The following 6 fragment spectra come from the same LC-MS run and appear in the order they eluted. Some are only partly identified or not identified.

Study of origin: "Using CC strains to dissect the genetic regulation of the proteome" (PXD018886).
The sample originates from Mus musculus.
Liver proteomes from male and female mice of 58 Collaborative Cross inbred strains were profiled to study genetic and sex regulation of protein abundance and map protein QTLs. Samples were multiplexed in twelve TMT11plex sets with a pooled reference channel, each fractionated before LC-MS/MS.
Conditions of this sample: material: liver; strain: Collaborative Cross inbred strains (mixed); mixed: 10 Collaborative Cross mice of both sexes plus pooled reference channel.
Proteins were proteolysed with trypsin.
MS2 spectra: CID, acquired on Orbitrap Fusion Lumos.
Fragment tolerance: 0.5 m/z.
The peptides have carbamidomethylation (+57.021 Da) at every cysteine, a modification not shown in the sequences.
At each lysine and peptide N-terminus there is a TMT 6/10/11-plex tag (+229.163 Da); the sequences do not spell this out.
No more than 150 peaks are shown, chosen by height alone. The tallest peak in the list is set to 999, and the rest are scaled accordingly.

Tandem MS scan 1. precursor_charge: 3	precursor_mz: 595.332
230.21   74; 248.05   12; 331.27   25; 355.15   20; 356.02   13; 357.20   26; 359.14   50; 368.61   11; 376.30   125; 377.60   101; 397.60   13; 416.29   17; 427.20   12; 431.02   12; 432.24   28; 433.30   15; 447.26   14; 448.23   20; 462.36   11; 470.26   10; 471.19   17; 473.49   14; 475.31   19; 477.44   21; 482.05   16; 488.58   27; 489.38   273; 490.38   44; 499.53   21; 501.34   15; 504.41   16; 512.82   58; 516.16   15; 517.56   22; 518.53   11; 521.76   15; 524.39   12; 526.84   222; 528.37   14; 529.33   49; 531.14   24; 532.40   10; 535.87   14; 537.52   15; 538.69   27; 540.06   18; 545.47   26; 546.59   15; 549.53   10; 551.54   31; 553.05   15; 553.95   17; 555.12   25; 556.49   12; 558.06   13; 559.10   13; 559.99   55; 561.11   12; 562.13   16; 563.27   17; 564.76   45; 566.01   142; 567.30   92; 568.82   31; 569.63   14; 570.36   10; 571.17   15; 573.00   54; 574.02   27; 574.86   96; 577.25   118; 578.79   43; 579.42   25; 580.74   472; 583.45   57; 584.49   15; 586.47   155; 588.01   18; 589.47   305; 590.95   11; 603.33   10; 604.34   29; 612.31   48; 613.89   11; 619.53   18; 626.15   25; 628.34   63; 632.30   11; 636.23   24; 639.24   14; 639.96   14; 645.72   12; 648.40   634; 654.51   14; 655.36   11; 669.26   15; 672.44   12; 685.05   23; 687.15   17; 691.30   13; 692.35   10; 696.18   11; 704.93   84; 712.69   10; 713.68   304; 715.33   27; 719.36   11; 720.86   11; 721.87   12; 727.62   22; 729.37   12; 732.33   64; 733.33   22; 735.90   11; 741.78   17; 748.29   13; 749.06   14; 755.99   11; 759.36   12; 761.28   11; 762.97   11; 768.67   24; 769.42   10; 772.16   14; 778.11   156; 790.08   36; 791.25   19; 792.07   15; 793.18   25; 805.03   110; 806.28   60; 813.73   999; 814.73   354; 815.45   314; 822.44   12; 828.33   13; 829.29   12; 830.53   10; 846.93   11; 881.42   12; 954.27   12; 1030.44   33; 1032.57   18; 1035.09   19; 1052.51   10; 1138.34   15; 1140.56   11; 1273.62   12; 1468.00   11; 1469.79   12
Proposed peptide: EGIVTTAEQDIK with a sodium ion in place of a proton (+21.982 Da) (unlocalised), probability 90%
Peak identities:
a1 331.27
y1 376.30
y2 489.38
y2 iso1 490.38
b8²⁺ 526.84
b3 529.33
y8²⁺ 578.79
y3-H2O 586.47
p-H2O³⁺ 589.47
y3 604.34
b10²⁺ 648.40
y10²⁺ 685.05
y11²⁺ 713.68
y4-NH3 715.33
y4 732.33
y4 iso1 733.33

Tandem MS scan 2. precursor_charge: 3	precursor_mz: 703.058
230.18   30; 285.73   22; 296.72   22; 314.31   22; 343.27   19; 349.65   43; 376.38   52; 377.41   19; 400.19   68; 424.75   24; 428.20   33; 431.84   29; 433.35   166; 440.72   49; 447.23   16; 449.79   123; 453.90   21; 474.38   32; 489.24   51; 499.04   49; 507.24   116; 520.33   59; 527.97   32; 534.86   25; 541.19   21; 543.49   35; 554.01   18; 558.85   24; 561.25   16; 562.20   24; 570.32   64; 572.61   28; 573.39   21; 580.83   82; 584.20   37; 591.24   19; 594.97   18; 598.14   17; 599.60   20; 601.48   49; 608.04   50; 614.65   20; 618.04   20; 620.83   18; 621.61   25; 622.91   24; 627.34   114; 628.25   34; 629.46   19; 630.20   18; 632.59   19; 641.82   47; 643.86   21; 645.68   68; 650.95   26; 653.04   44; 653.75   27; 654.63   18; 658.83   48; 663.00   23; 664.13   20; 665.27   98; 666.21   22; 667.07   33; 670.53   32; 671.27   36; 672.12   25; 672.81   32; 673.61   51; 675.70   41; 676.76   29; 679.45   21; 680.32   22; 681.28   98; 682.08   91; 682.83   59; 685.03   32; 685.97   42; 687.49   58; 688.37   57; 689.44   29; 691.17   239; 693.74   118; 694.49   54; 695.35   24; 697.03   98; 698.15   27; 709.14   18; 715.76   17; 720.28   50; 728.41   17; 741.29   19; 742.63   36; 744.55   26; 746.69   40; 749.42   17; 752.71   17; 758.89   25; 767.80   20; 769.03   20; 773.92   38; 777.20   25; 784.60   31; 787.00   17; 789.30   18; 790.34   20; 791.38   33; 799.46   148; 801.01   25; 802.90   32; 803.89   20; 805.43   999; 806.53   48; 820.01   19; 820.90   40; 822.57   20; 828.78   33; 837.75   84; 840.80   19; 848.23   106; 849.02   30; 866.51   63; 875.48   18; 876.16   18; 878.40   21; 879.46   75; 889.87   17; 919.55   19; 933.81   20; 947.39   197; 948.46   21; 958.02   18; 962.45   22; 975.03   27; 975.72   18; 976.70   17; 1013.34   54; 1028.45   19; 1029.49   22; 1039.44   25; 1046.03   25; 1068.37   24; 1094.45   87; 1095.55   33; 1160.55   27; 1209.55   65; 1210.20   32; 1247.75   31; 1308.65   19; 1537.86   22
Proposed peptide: VVYEAGVFN[Deamidated]VTAGHGK, probability 99%
Peak identities:
b2 428.20
y2 433.35
y7²⁺ 449.79
y8²⁺ 507.24
y3 570.32
y9²⁺ 580.83
y4 627.34
y4 iso1 628.25
y11²⁺ 658.83
y5-NH3 681.28
y12²⁺ 694.49
b4 720.28
y13²⁺ 758.89
b5 791.38
y6 799.46
b14²⁺ 837.75
b6 848.23
b7 947.39
b7 iso1 948.46
b8 1094.45
b8 iso1 1095.55
y9 1160.55
b9 1209.55
b13 1537.86

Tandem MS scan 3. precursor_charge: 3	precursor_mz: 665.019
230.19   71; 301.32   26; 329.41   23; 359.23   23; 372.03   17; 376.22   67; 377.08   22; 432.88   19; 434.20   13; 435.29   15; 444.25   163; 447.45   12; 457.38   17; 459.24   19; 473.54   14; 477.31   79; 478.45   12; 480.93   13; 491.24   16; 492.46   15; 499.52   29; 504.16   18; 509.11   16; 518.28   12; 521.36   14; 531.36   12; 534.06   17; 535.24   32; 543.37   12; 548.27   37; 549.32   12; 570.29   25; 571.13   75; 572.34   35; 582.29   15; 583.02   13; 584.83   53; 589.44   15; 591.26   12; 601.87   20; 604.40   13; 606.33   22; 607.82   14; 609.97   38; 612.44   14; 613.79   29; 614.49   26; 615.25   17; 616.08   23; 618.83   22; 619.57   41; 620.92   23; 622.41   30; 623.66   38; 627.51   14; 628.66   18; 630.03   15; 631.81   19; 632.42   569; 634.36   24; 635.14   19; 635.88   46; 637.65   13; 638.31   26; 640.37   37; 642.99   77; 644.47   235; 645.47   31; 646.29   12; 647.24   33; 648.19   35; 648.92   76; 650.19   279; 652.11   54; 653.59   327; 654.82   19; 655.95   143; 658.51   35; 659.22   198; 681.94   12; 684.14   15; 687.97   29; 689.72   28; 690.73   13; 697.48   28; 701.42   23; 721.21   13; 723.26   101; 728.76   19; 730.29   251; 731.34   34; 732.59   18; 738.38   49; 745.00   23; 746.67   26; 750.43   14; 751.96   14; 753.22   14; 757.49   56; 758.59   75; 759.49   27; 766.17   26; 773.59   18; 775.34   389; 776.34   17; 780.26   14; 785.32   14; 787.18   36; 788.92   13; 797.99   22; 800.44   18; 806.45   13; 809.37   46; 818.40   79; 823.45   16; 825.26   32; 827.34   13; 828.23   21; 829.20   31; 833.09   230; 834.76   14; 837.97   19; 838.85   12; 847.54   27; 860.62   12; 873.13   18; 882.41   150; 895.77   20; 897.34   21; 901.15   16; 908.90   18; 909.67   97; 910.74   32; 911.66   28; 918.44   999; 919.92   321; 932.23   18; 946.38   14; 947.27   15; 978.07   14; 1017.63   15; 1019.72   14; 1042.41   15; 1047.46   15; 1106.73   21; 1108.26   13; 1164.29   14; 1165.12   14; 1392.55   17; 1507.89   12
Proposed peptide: none found

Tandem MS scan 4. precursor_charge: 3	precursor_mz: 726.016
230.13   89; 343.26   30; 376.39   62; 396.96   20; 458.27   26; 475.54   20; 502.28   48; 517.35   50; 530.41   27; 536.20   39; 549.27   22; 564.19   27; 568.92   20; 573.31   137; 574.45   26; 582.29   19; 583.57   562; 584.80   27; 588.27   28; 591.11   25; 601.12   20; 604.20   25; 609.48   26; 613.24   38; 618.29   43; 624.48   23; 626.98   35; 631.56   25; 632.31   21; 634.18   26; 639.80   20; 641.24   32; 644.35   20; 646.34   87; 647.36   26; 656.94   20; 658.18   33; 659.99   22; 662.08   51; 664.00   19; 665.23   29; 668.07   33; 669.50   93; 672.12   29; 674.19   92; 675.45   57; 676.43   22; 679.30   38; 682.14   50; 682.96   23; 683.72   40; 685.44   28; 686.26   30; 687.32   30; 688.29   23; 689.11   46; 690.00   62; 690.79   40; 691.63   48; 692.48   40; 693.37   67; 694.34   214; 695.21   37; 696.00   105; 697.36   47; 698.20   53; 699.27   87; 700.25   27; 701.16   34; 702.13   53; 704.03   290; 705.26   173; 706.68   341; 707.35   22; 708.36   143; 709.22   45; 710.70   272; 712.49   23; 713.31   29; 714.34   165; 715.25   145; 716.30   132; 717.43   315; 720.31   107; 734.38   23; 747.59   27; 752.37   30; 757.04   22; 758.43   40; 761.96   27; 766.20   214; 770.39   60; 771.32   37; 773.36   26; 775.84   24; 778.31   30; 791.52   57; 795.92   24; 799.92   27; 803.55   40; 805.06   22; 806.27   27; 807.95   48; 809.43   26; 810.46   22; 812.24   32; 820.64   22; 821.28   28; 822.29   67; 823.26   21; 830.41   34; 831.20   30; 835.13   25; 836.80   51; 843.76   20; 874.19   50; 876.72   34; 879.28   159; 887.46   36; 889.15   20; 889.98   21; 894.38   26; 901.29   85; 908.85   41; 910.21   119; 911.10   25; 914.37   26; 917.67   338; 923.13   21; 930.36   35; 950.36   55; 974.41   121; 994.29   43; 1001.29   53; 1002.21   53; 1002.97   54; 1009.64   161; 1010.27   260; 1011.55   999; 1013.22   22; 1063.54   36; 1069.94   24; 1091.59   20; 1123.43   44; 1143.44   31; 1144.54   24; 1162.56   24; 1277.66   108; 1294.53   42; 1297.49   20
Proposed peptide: ISSEYSDMIESFCK plus a sodium ion in place of a proton (+21.982 Da), site not determined, probability 90%
Peak identities:
b1 343.26
b3 517.35
y7²⁺ 583.57
b4 646.34
b4 iso1 647.36
b10²⁺ 704.03
p-H2O³⁺ 720.31
y10²⁺ 766.20
y4 770.39
y4 iso1 771.32
b5 809.43
b13²⁺ 901.29
y13²⁺ 917.67
b7 1011.55

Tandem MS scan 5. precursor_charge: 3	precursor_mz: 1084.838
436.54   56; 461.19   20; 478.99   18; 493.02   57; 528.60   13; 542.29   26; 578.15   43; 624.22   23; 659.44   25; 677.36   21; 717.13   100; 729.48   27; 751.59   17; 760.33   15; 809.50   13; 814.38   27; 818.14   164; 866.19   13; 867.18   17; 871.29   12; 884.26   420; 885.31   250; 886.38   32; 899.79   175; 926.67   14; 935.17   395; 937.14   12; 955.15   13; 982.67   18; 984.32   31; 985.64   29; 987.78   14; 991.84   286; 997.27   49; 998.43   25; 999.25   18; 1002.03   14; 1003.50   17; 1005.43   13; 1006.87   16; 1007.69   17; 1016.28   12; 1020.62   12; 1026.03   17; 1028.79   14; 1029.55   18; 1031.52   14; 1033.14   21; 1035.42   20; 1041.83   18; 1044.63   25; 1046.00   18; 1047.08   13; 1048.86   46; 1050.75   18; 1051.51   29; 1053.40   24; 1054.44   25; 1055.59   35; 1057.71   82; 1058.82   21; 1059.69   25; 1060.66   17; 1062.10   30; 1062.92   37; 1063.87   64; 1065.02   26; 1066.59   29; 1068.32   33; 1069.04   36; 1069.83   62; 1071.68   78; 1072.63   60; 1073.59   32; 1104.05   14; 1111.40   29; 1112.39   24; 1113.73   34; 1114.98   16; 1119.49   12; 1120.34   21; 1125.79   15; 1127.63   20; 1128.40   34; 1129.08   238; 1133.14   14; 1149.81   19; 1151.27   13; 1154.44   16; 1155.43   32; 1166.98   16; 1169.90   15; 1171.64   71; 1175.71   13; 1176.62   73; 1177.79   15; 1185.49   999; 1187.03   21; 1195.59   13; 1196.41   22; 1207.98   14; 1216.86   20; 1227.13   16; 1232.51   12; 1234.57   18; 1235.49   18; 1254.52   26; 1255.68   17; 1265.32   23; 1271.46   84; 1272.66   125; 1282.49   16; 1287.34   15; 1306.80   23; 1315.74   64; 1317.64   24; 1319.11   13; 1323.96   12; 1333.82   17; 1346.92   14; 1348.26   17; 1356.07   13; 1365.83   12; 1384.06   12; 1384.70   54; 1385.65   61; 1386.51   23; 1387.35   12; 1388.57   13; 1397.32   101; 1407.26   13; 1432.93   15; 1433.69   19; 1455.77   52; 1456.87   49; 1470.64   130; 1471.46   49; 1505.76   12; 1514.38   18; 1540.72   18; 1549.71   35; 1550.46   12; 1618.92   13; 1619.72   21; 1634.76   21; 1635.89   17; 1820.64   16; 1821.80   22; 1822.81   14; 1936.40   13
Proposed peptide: ENGFHGLVAYDSDYALCNIPYYFSAH, probability 99%
Peak identities:
y4 461.19
b8²⁺ 542.29
y5 624.22
b4 677.36
b11²⁺ 717.13
b5 814.38
b13²⁺ 818.14
y7 884.26
y7 iso1 885.31
b14²⁺ 899.79
b15²⁺ 935.17
b7 984.32
b16²⁺ 991.84
y8 997.27
y8 iso1 998.43
b17²⁺ 1071.68
y9 1111.40
y9 iso1 1112.39
b18²⁺ 1128.40
b19²⁺ 1185.49
y10-NH3 1254.52
y10-NH3 iso1 1255.68
y10 1271.46
b10 1317.64
y11 1384.70
y12 1455.77
y12 iso1 1456.87
b23²⁺ 1470.64
b13 1634.76
b13 iso1 1635.89

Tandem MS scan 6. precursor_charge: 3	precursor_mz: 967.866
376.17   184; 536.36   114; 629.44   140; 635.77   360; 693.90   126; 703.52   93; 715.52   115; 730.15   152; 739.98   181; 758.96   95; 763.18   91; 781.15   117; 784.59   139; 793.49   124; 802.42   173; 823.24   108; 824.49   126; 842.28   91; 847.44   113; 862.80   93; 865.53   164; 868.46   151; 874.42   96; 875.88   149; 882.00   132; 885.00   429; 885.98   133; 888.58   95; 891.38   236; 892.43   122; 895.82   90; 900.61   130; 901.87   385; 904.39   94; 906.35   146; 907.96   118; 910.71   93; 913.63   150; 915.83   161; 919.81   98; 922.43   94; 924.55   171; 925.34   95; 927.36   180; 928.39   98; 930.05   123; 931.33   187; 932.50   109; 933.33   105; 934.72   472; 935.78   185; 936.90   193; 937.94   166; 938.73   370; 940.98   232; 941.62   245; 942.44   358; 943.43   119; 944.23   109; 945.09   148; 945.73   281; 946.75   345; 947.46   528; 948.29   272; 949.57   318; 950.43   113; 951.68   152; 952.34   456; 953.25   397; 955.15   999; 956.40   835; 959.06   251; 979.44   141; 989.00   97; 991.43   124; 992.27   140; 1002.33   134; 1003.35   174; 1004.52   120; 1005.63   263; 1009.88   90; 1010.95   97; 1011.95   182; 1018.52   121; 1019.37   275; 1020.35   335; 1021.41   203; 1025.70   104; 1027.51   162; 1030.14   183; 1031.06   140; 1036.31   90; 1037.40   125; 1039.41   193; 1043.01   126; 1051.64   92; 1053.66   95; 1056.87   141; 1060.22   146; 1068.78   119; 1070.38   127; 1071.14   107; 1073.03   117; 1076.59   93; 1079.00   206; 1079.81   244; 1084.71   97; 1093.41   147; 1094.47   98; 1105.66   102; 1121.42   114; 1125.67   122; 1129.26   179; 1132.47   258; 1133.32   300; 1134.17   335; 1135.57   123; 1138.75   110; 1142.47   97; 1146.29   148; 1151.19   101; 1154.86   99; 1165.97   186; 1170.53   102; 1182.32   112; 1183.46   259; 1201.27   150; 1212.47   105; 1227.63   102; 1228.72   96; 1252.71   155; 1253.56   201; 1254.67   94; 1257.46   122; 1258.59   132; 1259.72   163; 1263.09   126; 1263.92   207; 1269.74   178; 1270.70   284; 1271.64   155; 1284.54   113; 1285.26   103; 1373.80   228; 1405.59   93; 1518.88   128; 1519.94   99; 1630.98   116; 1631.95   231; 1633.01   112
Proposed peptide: TEAALSYYEFLIHIQQQVCK via the M+2 peak, probability 60% or TEAALSYYEFLIHIQQQ[Deamidated]VCK via the M+1 peak, probability 20% or TEAALSYYEFLIHIQ[Deamidated]QQVCK via the M+1 peak, probability 5%
Peak identities, assuming the first:
y1 376.17
y2 536.36
y4 763.18
b6 802.42
y5 891.38
y5 iso1 892.43
b14²⁺ 940.98
b7-H2O 947.46
b7-H2O iso1 948.29
y6 1019.37
y7 1132.47
b9 1257.46
y8 1269.74
y19²⁺ 1285.26